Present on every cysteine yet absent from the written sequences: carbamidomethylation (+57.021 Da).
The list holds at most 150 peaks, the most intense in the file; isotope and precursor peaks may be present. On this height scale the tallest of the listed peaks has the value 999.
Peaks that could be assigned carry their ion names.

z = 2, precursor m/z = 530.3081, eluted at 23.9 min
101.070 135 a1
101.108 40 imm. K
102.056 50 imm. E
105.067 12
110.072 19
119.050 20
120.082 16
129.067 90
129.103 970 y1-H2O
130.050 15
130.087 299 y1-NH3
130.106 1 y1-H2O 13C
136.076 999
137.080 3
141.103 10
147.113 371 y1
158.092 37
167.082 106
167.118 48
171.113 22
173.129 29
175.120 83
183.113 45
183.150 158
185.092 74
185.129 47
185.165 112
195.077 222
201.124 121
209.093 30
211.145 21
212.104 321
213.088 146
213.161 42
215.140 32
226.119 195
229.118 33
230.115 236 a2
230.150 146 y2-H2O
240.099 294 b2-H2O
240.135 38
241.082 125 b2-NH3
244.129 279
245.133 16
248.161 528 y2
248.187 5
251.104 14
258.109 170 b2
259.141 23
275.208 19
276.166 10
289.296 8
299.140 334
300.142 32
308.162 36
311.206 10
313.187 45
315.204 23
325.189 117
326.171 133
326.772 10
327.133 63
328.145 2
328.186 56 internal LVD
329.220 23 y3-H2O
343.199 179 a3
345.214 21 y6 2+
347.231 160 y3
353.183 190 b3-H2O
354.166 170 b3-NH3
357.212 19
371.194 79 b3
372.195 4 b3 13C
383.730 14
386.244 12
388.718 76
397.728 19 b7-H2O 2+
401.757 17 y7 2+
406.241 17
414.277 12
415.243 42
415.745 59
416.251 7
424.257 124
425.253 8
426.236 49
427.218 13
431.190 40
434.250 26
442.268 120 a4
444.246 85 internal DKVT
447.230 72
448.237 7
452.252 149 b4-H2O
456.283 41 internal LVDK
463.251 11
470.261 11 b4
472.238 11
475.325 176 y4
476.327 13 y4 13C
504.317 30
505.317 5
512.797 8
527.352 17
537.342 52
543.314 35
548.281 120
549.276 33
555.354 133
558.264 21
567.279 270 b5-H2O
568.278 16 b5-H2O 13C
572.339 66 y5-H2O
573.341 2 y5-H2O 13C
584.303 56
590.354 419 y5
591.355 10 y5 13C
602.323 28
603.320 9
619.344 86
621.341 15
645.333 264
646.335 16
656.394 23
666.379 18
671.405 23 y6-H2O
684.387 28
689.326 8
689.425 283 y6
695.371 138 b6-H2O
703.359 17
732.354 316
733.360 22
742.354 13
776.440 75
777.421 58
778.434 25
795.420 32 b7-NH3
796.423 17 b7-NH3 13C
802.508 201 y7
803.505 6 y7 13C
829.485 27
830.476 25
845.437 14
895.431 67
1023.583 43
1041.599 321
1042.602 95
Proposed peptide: QELVDKVTK
Estimated probability: 99%
Competing matches: n/a
Error: +4.2 ppm
Intensity explained: 47%
Backbone bonds with an ion: 7 of 8
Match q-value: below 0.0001
Neutral mass: 1058.602 Da
Another precursor seems to contribute: YYSPTGNTR (2+), giving 175.120 is y1 | 276.166 is y2 | 327.133 is b2 | 447.230 is y4 | 548.281 is y5 | 645.333 is y6 | 895.431 is y8

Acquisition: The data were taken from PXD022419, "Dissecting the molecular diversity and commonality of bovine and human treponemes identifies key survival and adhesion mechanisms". The sample: material: cell pellet. Digestion enzyme: trypsin. What were the spectra measured on? Q Exactive.